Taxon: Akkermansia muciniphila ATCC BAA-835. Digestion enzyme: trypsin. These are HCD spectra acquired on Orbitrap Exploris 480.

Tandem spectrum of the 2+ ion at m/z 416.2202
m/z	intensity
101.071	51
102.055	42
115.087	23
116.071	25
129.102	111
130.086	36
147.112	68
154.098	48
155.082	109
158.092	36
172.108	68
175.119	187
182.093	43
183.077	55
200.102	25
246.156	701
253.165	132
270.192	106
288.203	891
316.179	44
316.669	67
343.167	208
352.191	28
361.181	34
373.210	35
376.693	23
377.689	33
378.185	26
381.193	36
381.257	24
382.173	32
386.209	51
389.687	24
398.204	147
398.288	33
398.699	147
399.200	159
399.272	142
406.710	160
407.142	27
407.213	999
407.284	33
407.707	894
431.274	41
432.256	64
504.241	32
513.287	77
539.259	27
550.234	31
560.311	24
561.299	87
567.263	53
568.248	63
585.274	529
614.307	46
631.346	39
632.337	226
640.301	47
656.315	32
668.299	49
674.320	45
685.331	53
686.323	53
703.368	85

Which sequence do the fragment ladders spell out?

Converting the precursor at m/z 416.2202 (2+) to neutral mass gives 830.426 Da.

y ladder as read from the C-terminus, with water plus a proton (19.018) as the base:
y1 147.112: +128.094 = K
y3 432.256: +285.144 = a gap that fits E + R, or V + W (order open)
y4 561.299: +129.043 = E
y5 632.337: +71.038 = A
y6 703.368: +71.031 = A
What remains between the final y ion and the whole peptide (MH+)? 128.07 = Q

The b ions, taken from the N-terminus, build up from a proton (1.007):
b2 200.102: +199.095 = a gap that fits A + Q (order open)
b(n) 685.331: +485.229 = residues left unassigned
Subtract the last b ion from the whole peptide (MH+, less water): 128.09 = K

These steps get as far as QAAE{285.144}K, leaving the gaps open.

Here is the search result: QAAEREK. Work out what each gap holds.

RE weighs 285.144, for the gap of 285.144.
Its calculated mass is 830.425 Da, and the precursor gives 830.426.

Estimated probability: 95%
Fragment matches: [(147.112, "y1"), (432.256, "y3"), (561.299, "y4"), (632.337, "y5"), (316.669, "y5++"), (703.368, "y6"), (352.191, "y6++"), (200.102, "b2"), (685.331, "b6"), (343.167, "b6++"), (129.102, "y1-H2O"), (130.086, "y1-NH3"), (182.093, "b2-H2O"), (183.077, "b2-NH3"), (382.173, "b4-H2O"), (539.259, "b5-NH3"), (668.299, "b6-NH3"), (101.071, "a1"), (172.108, "a2"), (407.213, "p-H2O++"), (407.707, "p-NH3++"), (102.055, "E immonium")]